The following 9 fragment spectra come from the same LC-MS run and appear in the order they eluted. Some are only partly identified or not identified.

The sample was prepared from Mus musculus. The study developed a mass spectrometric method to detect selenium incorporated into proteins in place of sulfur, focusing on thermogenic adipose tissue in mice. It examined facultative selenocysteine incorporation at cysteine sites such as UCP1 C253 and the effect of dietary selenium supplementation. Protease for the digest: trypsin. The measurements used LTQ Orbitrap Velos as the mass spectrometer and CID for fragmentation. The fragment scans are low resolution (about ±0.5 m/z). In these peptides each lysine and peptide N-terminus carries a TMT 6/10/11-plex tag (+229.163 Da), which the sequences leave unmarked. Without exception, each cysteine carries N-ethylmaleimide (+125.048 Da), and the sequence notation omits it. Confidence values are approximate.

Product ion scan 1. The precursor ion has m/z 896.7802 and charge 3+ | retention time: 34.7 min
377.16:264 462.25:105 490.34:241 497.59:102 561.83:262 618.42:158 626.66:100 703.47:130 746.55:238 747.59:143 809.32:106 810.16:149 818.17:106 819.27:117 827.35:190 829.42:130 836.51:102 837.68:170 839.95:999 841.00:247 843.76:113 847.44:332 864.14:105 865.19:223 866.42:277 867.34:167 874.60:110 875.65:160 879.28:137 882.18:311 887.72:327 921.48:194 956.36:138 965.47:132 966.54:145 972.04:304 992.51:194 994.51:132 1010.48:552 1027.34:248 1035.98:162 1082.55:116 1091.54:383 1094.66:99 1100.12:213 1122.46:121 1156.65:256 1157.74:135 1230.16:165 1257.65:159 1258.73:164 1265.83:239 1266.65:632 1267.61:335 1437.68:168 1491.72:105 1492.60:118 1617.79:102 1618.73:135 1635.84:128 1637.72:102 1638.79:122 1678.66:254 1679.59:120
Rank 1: no reliable match
Neutral mass: 2687.319 Da

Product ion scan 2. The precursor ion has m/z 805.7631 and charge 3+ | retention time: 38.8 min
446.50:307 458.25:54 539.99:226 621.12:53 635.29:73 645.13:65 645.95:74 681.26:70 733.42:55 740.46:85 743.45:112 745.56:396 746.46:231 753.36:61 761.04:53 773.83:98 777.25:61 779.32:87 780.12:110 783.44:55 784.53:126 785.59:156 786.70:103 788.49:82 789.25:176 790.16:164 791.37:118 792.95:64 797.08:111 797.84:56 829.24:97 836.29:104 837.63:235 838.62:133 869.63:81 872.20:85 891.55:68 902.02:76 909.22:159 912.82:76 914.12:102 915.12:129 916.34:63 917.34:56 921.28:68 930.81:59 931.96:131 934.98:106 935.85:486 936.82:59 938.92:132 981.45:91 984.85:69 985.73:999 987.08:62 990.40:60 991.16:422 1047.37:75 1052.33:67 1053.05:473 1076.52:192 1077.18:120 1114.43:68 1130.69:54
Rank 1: no reliable match
Neutral mass: 2414.267 Da

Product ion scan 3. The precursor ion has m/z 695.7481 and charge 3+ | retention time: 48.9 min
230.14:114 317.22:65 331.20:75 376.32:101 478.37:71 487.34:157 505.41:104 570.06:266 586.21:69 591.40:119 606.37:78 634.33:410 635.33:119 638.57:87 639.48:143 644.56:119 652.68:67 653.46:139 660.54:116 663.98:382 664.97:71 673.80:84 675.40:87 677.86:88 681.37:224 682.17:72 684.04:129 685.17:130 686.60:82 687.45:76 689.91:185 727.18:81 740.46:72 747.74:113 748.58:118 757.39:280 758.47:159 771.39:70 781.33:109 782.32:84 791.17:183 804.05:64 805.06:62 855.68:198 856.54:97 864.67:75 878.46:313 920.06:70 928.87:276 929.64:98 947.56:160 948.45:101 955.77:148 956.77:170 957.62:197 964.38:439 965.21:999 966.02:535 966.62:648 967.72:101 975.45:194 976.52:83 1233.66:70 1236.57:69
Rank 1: TFILNEKFEEK (high)
Chemical formula: C89[13C]12H160N17[15N]3O26; Neutral mass: 2084.222 Da; Stretches of unproven order: L4-E6
Ion assignments:
m/z 331.20: b1
m/z 376.32: y1
m/z 478.37: b2
m/z 487.34: y2-18
m/z 505.41: y2
m/z 570.06: y5^2
m/z 591.40: b3
m/z 634.33: y3
m/z 635.33: y3 isotope
m/z 689.91: precursor-18^3
m/z 747.74: y8^2
m/z 781.33: y4
m/z 791.17: b9^2
m/z 855.68: b10^2
m/z 878.46: y10^2
m/z 947.56: b6
m/z 948.45: b6 isotope

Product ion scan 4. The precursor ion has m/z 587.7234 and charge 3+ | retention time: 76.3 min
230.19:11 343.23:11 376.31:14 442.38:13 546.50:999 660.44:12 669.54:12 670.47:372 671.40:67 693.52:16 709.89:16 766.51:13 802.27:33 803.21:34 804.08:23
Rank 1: VLDLKTGTVK (low)
Neutral mass: 1760.148 Da
Ion assignments:
m/z 442.38: b2
m/z 546.50: y6^2
m/z 670.47: b4
m/z 671.40: b4 isotope

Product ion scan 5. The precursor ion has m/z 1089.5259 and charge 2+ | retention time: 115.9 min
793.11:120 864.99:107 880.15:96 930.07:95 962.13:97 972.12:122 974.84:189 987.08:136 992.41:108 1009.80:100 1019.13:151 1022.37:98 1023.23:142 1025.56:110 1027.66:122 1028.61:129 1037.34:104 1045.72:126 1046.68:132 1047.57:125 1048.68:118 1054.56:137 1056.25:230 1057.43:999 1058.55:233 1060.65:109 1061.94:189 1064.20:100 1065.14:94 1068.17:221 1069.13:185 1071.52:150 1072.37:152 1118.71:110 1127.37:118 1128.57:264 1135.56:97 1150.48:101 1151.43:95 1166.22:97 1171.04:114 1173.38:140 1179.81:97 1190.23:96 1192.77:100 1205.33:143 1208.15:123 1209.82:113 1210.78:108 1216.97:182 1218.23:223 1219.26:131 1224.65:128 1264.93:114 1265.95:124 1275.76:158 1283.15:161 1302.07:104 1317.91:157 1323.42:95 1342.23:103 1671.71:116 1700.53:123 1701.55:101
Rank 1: no peptide assigned
Neutral mass: 2177.037 Da

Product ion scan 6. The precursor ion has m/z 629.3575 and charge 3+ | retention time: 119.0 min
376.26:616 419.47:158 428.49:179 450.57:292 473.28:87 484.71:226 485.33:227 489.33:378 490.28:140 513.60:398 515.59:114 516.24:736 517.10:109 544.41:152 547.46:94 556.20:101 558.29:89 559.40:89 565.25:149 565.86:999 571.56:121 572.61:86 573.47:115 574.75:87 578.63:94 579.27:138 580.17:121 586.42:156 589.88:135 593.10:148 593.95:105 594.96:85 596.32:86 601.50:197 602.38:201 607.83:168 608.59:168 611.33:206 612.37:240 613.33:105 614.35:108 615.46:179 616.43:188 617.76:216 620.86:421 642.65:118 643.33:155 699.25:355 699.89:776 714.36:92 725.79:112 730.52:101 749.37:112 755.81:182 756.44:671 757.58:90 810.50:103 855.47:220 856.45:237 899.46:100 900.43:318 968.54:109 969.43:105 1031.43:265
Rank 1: no confident match
Neutral mass: 1885.051 Da

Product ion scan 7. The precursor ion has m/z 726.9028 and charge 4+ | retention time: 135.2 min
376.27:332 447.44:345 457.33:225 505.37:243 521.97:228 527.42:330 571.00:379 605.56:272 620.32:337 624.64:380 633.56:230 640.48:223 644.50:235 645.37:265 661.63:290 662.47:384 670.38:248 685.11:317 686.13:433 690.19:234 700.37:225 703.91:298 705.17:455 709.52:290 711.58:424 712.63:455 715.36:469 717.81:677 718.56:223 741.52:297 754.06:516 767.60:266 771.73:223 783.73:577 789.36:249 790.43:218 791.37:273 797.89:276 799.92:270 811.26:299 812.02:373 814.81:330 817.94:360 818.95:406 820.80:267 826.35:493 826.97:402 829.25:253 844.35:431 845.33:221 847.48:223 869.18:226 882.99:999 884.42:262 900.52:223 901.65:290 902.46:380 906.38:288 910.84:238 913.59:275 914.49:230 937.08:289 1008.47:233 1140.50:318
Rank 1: unidentified
Neutral mass: 2903.582 Da

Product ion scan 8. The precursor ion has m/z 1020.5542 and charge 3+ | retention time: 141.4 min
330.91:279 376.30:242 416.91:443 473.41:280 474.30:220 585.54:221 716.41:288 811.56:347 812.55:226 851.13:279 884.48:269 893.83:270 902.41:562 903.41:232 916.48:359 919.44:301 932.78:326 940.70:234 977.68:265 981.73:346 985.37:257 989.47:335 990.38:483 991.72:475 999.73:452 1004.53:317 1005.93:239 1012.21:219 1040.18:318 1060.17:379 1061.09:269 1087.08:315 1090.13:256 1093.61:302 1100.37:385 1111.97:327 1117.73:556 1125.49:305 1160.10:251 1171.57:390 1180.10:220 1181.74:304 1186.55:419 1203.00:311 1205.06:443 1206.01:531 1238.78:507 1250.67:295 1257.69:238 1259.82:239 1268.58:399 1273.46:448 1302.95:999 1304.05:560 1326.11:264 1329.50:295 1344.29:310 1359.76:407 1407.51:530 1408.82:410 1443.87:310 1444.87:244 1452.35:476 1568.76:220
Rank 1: INQLISETEAVVTNELEDGDRQK (very low)
Neutral mass: 3058.641 Da
Ion assignments:
m/z 330.91: y3^2
m/z 376.30: y1
m/z 416.91: y5^2
m/z 585.54: b3
m/z 811.56: b5
m/z 812.55: b5 isotope
m/z 902.41: y14^2
m/z 1125.49: y18^2
m/z 1181.74: y19^2
m/z 1257.69: b9

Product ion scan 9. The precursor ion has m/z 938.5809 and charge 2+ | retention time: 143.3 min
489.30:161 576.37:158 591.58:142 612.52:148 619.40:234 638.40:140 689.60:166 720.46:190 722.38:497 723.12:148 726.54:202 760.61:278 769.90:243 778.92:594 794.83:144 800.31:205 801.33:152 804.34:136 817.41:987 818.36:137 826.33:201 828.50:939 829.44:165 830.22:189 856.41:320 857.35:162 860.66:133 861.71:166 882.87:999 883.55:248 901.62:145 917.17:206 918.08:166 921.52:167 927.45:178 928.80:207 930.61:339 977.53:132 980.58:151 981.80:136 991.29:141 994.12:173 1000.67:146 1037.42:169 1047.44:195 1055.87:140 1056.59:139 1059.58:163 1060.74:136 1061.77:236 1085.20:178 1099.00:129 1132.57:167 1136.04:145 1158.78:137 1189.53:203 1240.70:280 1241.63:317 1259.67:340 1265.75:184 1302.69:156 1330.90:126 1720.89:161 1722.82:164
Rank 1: unidentified
Neutral mass: 1875.147 Da